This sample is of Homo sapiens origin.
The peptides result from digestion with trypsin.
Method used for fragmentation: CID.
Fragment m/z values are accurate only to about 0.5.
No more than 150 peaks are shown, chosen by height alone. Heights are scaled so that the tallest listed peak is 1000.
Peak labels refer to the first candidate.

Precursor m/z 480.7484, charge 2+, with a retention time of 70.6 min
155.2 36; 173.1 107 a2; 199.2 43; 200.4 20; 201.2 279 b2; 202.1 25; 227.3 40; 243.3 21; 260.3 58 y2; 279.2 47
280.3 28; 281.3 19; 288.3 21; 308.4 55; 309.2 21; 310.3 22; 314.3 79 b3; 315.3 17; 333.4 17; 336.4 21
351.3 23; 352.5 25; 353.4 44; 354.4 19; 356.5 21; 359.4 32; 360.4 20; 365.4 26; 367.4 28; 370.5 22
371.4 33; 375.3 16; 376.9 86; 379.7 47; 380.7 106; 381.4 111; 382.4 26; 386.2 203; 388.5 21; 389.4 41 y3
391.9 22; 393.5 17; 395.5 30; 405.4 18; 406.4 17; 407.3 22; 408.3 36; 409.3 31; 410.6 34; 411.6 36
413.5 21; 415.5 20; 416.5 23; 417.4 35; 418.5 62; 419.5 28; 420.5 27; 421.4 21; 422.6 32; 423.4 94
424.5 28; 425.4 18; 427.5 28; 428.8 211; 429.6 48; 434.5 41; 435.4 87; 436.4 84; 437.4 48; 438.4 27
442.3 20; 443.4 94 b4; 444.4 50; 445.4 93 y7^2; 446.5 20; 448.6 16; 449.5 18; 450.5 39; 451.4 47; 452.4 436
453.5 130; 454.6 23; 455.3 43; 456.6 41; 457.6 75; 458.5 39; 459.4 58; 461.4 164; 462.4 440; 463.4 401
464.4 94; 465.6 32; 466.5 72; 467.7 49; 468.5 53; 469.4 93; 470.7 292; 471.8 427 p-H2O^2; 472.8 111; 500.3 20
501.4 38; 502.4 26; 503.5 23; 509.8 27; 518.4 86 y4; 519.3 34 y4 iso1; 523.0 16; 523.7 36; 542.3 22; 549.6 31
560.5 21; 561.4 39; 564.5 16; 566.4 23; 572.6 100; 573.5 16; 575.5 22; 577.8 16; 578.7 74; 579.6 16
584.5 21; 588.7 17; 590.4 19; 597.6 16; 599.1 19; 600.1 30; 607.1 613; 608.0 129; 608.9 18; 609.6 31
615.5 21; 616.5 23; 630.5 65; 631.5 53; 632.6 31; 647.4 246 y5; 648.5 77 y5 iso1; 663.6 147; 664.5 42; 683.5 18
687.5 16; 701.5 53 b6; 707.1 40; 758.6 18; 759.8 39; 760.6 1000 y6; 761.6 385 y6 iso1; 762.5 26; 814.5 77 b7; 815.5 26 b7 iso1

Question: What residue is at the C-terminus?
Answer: It is lysine (K).

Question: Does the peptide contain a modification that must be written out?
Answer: Negative.

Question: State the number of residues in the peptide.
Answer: 8 residues long.

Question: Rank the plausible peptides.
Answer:
* AELEEELK (secure)